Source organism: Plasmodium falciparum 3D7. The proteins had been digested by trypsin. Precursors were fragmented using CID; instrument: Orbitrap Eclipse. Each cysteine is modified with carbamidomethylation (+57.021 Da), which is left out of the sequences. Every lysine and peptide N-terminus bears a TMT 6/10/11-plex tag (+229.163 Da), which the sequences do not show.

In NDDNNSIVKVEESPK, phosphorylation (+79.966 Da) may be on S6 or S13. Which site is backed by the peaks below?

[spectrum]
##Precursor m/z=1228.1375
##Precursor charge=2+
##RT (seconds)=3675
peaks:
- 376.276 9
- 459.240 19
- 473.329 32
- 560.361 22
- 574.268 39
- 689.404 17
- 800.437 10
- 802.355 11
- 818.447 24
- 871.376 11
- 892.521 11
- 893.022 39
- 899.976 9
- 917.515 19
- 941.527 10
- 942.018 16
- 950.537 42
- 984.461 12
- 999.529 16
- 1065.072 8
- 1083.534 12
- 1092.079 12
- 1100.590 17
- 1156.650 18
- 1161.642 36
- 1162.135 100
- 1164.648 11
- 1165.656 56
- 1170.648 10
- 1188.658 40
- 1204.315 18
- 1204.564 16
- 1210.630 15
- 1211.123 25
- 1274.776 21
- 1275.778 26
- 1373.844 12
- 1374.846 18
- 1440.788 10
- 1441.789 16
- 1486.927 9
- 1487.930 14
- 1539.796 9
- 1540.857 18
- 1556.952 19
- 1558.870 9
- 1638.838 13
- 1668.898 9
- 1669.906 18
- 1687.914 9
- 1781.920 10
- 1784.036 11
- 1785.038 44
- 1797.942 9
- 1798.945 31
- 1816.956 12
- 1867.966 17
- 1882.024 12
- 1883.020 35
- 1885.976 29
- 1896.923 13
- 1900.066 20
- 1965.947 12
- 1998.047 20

Position of the modification: S6. Written out: NDDNNS[+79.9663]IVKVEESPK. Looking at y3 at 560.361, y6 at 917.515 and y7 at 1274.776, the match is with S6, not with S13.

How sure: secure, 99%
Assignments: 376.276 [y1], 459.240 [b2], 473.329 [y2], 560.361 [y3], 574.268 [b3], 689.404 [y4], 800.437 [y5-H2O], 802.355 [b5], 818.447 [y5], 871.376 [b6-H3PO4], 892.521 [y12-H3PO4(2+)], 917.515 [y6], 984.461 [b7-H3PO4], 1083.534 [b8-H3PO4], 1274.776 [y7], 1275.778 [y7 13C], 1373.844 [y8], 1374.846 [y8 13C], 1440.788 [b9-H3PO4], 1441.789 [b9-H3PO4 13C], 1486.927 [y9], 1487.930 [y9 13C], 1668.898 [b11-H3PO4], 1784.036 [y12-H3PO4], 1797.942 [b12-H3PO4], 1882.024 [y12]